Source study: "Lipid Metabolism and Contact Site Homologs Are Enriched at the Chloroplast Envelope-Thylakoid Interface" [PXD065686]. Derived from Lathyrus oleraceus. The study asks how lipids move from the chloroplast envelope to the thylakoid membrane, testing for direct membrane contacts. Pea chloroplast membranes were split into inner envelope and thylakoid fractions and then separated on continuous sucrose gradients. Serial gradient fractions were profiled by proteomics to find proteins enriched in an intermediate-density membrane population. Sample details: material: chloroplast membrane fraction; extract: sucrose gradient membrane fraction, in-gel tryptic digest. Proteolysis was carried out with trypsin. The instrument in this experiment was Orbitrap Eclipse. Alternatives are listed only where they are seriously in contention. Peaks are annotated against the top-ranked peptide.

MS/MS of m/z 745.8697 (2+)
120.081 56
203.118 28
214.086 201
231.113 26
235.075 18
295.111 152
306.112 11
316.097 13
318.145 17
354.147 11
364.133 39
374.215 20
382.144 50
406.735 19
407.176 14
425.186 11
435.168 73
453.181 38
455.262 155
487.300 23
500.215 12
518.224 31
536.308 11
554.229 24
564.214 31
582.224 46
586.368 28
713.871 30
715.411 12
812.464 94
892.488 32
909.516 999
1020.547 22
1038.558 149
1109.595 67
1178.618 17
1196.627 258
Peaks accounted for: 120.081 -> imm. F, 231.113 -> b2-CH4SO, 235.075 -> int M[+15.9949]S, 295.111 -> b2, 306.112 -> int M[+15.9949]SA, 318.145 -> b3-CH4SO, 354.147 -> a3, 364.133 -> b3-H2O, 374.215 -> y3, 382.144 -> b3, 406.735 -> y7 2+, 425.186 -> a4, 435.168 -> b4-H2O, 453.181 -> b4, 455.262 -> y8 2+, 487.300 -> y4, 518.224 -> b5-CH4SO, 536.308 -> int PPEVI, 554.229 -> a5, 564.214 -> b5-H2O, 582.224 -> b5, 586.368 -> y5, 713.871 -> prec-CH4SO 2+, 715.411 -> y6, 812.464 -> y7, 892.488 -> y8-NH3, 909.516 -> y8, 1020.547 -> y9-H2O, 1038.558 -> y9, 1109.595 -> y10, 1178.618 -> y11-H2O, 1196.627 -> y11
Ranking:
1. FM[+15.9949]SAEPPEVIQAR: very high, 99%
Chemical formula: C65H103N17O21S | Theoretical neutral mass: 1489.7235 Da | Error: +0.9 ppm | Backbone bonds with an ion: 9 of 12 | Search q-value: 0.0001